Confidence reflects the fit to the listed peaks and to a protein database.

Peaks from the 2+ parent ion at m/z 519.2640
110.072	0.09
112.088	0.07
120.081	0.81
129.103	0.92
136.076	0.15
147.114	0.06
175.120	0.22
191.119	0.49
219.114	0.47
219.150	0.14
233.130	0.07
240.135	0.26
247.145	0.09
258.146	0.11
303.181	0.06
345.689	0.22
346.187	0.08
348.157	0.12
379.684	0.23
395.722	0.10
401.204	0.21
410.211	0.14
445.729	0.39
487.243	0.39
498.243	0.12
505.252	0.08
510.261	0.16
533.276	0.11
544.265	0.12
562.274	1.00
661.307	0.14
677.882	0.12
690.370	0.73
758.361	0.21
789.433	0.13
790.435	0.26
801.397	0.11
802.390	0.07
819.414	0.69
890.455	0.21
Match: FAEKGW(ox)QR, probability 90%
Mods: oxidation on W6; Precursor mass error: +4.3 ppm; Intensity explained: 71%; Backbone bonds with an ion: 7 of 7; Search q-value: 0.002
Identified fragments:
y1 175.12
y2 303.18
y3 505.25
y4 562.27
y5 690.37
y5^2 345.69
y6 819.41
y6^2 410.21
y7 890.46
y7^2 445.73
b2 219.11
b3 348.16
b5 533.28
y3-H2O 487.24
y4-H2O 544.27
y6-H2O 801.40
y6-NH3 802.39
y6-H2O^2 401.20
a2 191.12
precursor-H2O^2 510.26
int(EK-H2O) 240.14
int(EK) 258.15
immonium R-NH3 112.09
immonium F 120.08

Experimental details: Sample: Desulfofundulus sp. TPOSR. Recorded for this sample: strain: TPOSR (DSM 110707); genome: GCF_011393055.1; material: cells; treatment: lactate (20 mM) as electron donor; time: mid-exponential phase. Protease used: trypsin. The fragmentation method was HCD, and the measurements were made on Orbitrap Exploris 480.